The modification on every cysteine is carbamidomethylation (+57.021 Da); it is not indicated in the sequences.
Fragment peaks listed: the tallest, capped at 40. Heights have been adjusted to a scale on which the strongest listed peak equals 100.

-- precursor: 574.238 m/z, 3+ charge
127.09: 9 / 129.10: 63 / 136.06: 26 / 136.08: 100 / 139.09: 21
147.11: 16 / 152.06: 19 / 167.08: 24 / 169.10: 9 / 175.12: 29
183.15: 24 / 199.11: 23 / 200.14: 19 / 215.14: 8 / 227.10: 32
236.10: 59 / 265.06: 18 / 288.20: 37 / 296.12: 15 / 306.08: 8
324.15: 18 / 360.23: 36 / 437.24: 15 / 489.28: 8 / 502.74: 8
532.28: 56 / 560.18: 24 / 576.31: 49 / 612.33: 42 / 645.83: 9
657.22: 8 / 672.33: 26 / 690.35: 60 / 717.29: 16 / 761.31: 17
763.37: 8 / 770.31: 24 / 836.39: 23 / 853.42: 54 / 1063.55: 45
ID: S(+79.97)PS(+79.97)PEPIYNSEGKR (99%)
Modified residues: phosphorylation on S1 and phosphorylation on S3
Formula: C67H107N19O30P2
Bond coverage: 8 of 13
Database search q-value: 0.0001
Measured neutral mass: 1719.692 Da
Order not fixed by the main ion series: S1-P2, S3-E5, P6-I7, G12-K13
Assigned peaks: y1 at 175.12, y3 at 360.23, y4 at 489.28, y5 at 576.31, y6 at 690.35, y7 at 853.42, y9 at 1063.55, y9 2+ at 532.28, b2 at 265.06, y7-NH3 at 836.39, b2-H3PO4 at 167.08, b5-H3PO4 at 560.18, b6-H3PO4 at 657.22, b7-H3PO4 at 770.31, internal PE-CO at 199.11, internal PE at 227.10, internal PEP at 324.15, internal PEPI at 437.24, Imm-Y at 136.08

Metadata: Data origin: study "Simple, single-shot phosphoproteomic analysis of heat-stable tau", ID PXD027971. Species in the dataset: Macaca mulatta and Rattus norvegicus. Recorded for this sample: material: dorsolateral prefrontal cortex; time: 7 years of age; age group: young; extract: heat-stable fraction, TiO2 phosphopeptide enrichment. The digestion used trypsin. Measurements were performed with Q Exactive as the instrument.